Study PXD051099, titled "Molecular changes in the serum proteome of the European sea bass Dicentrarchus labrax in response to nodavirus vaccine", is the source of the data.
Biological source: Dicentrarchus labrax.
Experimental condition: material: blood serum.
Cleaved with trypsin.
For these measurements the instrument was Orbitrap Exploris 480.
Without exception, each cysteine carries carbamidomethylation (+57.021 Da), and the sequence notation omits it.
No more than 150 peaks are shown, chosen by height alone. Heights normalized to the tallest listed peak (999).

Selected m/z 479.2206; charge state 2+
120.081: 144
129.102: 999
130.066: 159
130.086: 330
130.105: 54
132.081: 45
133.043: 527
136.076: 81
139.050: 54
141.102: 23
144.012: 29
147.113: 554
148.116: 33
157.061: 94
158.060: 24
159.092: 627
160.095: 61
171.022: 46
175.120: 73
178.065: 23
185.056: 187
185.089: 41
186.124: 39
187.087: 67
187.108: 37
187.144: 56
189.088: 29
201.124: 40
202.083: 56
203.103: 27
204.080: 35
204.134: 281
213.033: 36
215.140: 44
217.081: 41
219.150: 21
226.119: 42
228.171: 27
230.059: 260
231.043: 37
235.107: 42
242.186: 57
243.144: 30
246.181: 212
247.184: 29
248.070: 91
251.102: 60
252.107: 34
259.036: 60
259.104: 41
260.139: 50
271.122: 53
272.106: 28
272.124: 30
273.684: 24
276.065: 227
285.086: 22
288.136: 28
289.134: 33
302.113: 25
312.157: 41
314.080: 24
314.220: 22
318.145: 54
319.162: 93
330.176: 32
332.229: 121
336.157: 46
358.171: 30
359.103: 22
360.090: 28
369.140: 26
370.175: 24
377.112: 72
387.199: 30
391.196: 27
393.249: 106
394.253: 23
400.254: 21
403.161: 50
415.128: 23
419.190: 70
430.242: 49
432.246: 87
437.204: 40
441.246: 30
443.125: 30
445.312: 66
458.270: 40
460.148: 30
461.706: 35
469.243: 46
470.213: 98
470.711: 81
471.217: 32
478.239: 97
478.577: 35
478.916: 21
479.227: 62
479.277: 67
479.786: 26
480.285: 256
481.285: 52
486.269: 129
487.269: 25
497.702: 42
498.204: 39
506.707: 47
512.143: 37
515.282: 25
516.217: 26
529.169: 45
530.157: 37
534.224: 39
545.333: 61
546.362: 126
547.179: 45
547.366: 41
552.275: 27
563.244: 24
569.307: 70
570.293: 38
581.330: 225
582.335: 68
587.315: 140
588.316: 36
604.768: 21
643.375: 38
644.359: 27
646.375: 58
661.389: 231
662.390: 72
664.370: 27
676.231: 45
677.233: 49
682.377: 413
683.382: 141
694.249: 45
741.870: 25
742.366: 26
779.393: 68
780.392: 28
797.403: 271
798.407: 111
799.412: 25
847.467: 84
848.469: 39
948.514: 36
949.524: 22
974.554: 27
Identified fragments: 129.102 y1-H2O+; 147.113 y1+; 133.043 a1+; 682.377 y6+; 130.086 y1-NH3+; 797.403 y7+; 276.065 b2+; 581.330 y5+; 246.181 y2+; 120.081 imm F; 683.382 y6+ iso1; 798.407 y7+ iso1; 393.249 y3+; 470.213 prec-H2O++; 248.070 a2+; 470.711 prec-H2O++ iso1; 377.112 b3+; 779.393 y7-H2O+; 582.335 y5+ iso1; 318.145 internal TSF-H2O; 130.105 y1-H2O+ iso1; 336.157 internal TSF; 694.249 b6-H2O+; 547.179 b5-H2O+; 437.204 internal TTSF; 148.116 y1+ iso1; 460.148 b4-H2O+; 247.184 y2+ iso1; 780.392 y7-H2O+ iso1; 664.370 y6-H2O+; 228.171 y2-H2O+; 799.412 y7+ iso2; 394.253 y3+ iso1; 359.103 b3-H2O+
Top hit: CDTTSFVK - firm
Modifications: only the fixed ones | Molecular formula: C40H64N10O15S | Monoisotopic mass: 956.4273 Da | Precursor mass error: -0.7 ppm | Share of listed intensity explained: 43% | Bond coverage: 6 of 7 | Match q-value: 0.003 | Protein match: Complement component c3-1 (C3, F8R8R0) | Position in protein: 775-782 | Taxon: Dicentrarchus labrax | Order taken from the database: T4-S5